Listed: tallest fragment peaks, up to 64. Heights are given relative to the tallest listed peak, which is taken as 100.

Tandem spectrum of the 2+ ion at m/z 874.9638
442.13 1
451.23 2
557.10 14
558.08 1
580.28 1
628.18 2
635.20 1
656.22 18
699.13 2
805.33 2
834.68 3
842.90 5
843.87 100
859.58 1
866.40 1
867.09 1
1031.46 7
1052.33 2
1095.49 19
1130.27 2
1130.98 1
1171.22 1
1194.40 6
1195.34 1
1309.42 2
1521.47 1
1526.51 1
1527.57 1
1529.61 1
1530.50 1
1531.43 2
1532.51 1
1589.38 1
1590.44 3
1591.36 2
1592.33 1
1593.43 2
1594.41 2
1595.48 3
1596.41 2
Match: [TMTpro]-TM[Oxidation]AELTSDEK[TMTpro]
Assignment confidence: fairly confident
Bonds covered: 0 of 9; Observed mass: 1747.913 Da; Residues whose order the peaks leave open: T1-K10
Peak identities: none made

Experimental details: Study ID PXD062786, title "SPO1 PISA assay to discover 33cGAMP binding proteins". Sample origin: Bacillus phage SPO1. The study asks which proteins in Bacillus phage SPO1-infected cell lysate bind the bacterial immune signal 3′3′-cGAMP, as part of discovering the anti-CBASS protein Acb4. Lysates were incubated with buffer, 3′3′-cGAMP or 3′3′-cGG, heated across a temperature gradient, and the soluble proteins were compared by TMT-multiplexed proteome integral solubility alteration (PISA) proteomics. Sample conditions: material: phage-infected cell lysate; extract: soluble protein after heat treatment (PISA); multiplexed conditions: buffer control, 3′3′-cGAMP 200 µM, 3′3′-cGG 200 µM; heat gradient 48–58 °C. For digestion, trypsin was used. Acquisition details: instrument Orbitrap Eclipse, fragmentation CID. Expect fragment mass errors of up to 0.5 m/z.